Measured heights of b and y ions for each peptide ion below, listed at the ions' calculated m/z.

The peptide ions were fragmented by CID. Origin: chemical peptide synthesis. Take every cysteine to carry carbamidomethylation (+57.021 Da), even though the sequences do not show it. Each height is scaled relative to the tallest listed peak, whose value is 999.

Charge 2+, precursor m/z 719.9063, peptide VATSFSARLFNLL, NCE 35
m/z=245.186, int=40, ion=y2
m/z=359.193, int=80, ion=b4
m/z=506.297, int=90, ion=y4
m/z=540.814, int=40, ion=y9^2
m/z=584.330, int=50, ion=y10^2
m/z=593.293, int=10, ion=b6
m/z=597.817, int=220, ion=b11^2
m/z=619.381, int=70, ion=y5
m/z=634.854, int=80, ion=y11^2
m/z=654.359, int=999, ion=b12^2
m/z=664.330, int=40, ion=b7
m/z=670.372, int=20, ion=y12^2
m/z=775.482, int=80, ion=y6
m/z=820.431, int=120, ion=b8
m/z=846.520, int=70, ion=y7
m/z=933.552, int=350, ion=y8
m/z=1080.584, int=430, ion=b10
m/z=1167.652, int=30, ion=y10
m/z=1194.627, int=130, ion=b11
m/z=1268.700, int=20, ion=y11
m/z=1307.711, int=10, ion=b12

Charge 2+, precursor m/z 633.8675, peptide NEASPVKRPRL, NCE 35
m/z=244.093, int=50, ion=b2
m/z=288.203, int=10, ion=y2
m/z=315.130, int=70, ion=b3
m/z=385.256, int=100, ion=y3
m/z=402.162, int=40, ion=b4
m/z=433.290, int=70, ion=y7^2
m/z=441.743, int=20, ion=b8^2
m/z=476.806, int=60, ion=y8^2
m/z=490.270, int=40, ion=b9^2
m/z=499.215, int=70, ion=b5
m/z=512.325, int=699, ion=y9^2
m/z=541.357, int=60, ion=y4
m/z=568.320, int=999, ion=b10^2
m/z=576.846, int=90, ion=y10^2
m/z=598.283, int=80, ion=b6
m/z=669.452, int=20, ion=y5
m/z=726.378, int=20, ion=b7
m/z=865.573, int=60, ion=y7
m/z=882.479, int=60, ion=b8
m/z=952.605, int=20, ion=y8
m/z=1023.642, int=30, ion=y9

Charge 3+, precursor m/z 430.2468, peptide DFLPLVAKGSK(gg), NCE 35
m/z=174.598, int=20, ion=y2^2
m/z=261.156, int=50, ion=y1
m/z=263.103, int=200, ion=b2
m/z=267.156, int=20, ion=y4^2
m/z=302.674, int=140, ion=y5^2
m/z=348.188, int=20, ion=y2
m/z=352.208, int=260, ion=y6^2
m/z=376.187, int=100, ion=b3
m/z=405.209, int=40, ion=y3
m/z=408.751, int=90, ion=y7^2
m/z=457.277, int=809, ion=y8^2
m/z=471.276, int=10, ion=b9^2
m/z=473.239, int=40, ion=b4
m/z=513.819, int=999, ion=y9^2
m/z=514.792, int=100, ion=b10^2
m/z=533.304, int=120, ion=y4
m/z=586.324, int=240, ion=b5
m/z=587.353, int=290, ion=y10^2
m/z=604.341, int=210, ion=y5
m/z=685.392, int=120, ion=b6
m/z=703.410, int=60, ion=y6
m/z=756.429, int=20, ion=b7

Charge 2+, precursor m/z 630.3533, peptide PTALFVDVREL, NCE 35
m/z=199.108, int=50, ion=b2
m/z=261.145, int=20, ion=y2
m/z=270.145, int=180, ion=b3
m/z=365.708, int=30, ion=y6^2
m/z=383.229, int=240, ion=b4
m/z=417.246, int=210, ion=y3
m/z=495.785, int=20, ion=y8^2
m/z=500.285, int=140, ion=b9^2
m/z=516.314, int=959, ion=y4
m/z=530.297, int=360, ion=b5
m/z=531.303, int=70, ion=y9^2
m/z=564.806, int=689, ion=b10^2
m/z=581.827, int=20, ion=y10^2
m/z=730.409, int=669, ion=y6
m/z=744.393, int=360, ion=b7
m/z=843.461, int=90, ion=b8
m/z=877.478, int=999, ion=y7
m/z=990.562, int=250, ion=y8
m/z=999.562, int=100, ion=b9
m/z=1061.599, int=330, ion=y9
m/z=1128.605, int=60, ion=b10
m/z=1162.647, int=70, ion=y10

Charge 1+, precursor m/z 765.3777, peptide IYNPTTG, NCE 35
m/z=277.155, int=20, ion=b2
m/z=278.135, int=40, ion=y3
m/z=375.187, int=999, ion=y4
m/z=391.198, int=120, ion=b3
m/z=489.230, int=450, ion=y5
m/z=589.298, int=170, ion=b5
m/z=652.294, int=30, ion=y6
m/z=690.346, int=649, ion=b6

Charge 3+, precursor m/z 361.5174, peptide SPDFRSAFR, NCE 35
m/z=185.092, int=146, ion=b2
m/z=300.119, int=291, ion=b3
m/z=302.148, int=62, ion=b5^2
m/z=318.682, int=42, ion=y5^2
m/z=322.187, int=42, ion=y2
m/z=345.664, int=83, ion=b6^2
m/z=392.217, int=853, ion=y6^2
m/z=393.224, int=437, ion=y3
m/z=449.730, int=999, ion=y7^2
m/z=454.717, int=333, ion=b8^2
m/z=480.257, int=42, ion=y4
m/z=498.257, int=437, ion=y8^2

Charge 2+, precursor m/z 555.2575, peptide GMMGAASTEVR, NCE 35
m/z=175.119, int=210, ion=y1
m/z=189.069, int=40, ion=b2
m/z=274.187, int=190, ion=y2
m/z=296.158, int=20, ion=y5^2
m/z=320.110, int=80, ion=b3
m/z=367.196, int=120, ion=y7^2
m/z=377.131, int=80, ion=b4
m/z=395.706, int=20, ion=y8^2
m/z=403.230, int=170, ion=y3
m/z=448.168, int=519, ion=b5
m/z=461.227, int=879, ion=y9^2
m/z=504.278, int=509, ion=y4
m/z=519.205, int=699, ion=b6
m/z=526.747, int=849, ion=y10^2
m/z=591.310, int=809, ion=y5
m/z=606.237, int=130, ion=b7
m/z=662.347, int=999, ion=y6
m/z=707.285, int=50, ion=b8
m/z=733.384, int=270, ion=y7
m/z=790.405, int=779, ion=y8
m/z=836.328, int=90, ion=b9
m/z=921.446, int=200, ion=y9
m/z=935.396, int=170, ion=b10

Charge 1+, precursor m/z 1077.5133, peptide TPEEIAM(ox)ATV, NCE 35
m/z=328.150, int=20, ion=b3
m/z=437.206, int=20, ion=y4
m/z=457.193, int=100, ion=b4
m/z=508.244, int=30, ion=y5
m/z=570.277, int=210, ion=b5
m/z=621.328, int=40, ion=y6
m/z=641.314, int=220, ion=b6
m/z=750.370, int=50, ion=y7
m/z=788.349, int=290, ion=b7
m/z=859.387, int=999, ion=b8
m/z=879.413, int=50, ion=y8
m/z=960.434, int=649, ion=b9
m/z=976.466, int=10, ion=y9

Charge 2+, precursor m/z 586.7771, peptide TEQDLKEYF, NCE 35
m/z=166.086, int=60, ion=y1
m/z=231.098, int=280, ion=b2
m/z=329.150, int=230, ion=y2
m/z=358.185, int=10, ion=b6^2
m/z=359.156, int=80, ion=b3
m/z=422.706, int=50, ion=b7^2
m/z=458.192, int=70, ion=y3
m/z=471.732, int=380, ion=y7^2
m/z=474.183, int=140, ion=b4
m/z=504.238, int=410, ion=b8^2
m/z=536.253, int=30, ion=y8^2
m/z=699.371, int=140, ion=y5
m/z=715.362, int=90, ion=b6
m/z=814.398, int=300, ion=y6
m/z=844.405, int=400, ion=b7
m/z=942.457, int=669, ion=y7
m/z=1007.468, int=999, ion=b8